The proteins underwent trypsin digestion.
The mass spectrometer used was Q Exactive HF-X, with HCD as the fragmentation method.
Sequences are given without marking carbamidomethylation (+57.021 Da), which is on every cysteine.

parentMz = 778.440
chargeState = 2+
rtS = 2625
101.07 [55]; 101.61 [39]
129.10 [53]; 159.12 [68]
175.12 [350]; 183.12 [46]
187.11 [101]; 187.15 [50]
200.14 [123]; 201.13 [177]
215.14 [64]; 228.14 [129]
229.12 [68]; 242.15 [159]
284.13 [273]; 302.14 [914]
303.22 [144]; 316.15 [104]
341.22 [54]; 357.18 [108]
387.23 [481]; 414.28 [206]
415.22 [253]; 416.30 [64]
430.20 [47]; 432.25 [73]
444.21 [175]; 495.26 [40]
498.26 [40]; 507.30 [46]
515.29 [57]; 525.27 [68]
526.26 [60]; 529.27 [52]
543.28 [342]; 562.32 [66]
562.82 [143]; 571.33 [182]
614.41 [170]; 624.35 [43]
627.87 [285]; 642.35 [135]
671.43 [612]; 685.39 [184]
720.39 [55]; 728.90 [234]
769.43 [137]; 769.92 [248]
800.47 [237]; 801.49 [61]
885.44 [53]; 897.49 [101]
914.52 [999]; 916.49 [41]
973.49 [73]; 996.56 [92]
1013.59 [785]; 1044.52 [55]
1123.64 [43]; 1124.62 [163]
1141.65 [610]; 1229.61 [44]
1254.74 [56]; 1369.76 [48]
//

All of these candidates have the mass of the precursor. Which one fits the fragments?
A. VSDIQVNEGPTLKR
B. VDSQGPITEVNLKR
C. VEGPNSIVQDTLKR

(A)
Matching b and y ions: 21 for A, 8 for B and 5 for C.

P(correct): 99%
What each peak is: 101.07 imm(Q) | 159.12 a2 | 175.12 y1 | 187.11 b2 | 187.15 internal-TL-CO | 200.14 internal-QV-CO | 201.13 internal-DI-CO | 215.14 internal-TL | 228.14 internal-QV | 229.12 internal-DI | 242.15 internal-IQ | 284.13 b3-H2O | 302.14 b3 | 303.22 y2 | 316.15 internal-SDI | 341.22 internal-IQV | 357.18 internal-DIQ | 387.23 a4 | 415.22 b4 | 416.30 y3 | 444.21 internal-SDIQ | 507.30 y9^2+ | 515.29 a5 | 525.27 b5-H2O | 526.26 b5-NH3 | 543.28 b5 | 562.32 y10-H2O^2+ | 562.82 y10-NH3^2+ | 571.33 y10^2+ | 614.41 y5 | 624.35 b6-H2O | 627.87 y11^2+ | 642.35 b6 | 671.43 y6 | 685.39 y12^2+ | 720.39 y13-NH3^2+ | 728.90 y13^2+ | 769.43 precursor-H2O^2+ | 769.92 precursor-NH3^2+ | 800.47 y7 | 885.44 b8 | 897.49 y8-NH3 | 914.52 y8 | 996.56 y9-NH3 | 1013.59 y9 | 1123.64 y10-H2O | 1124.62 y10-NH3 | 1141.65 y10 | 1254.74 y11 | 1369.76 y12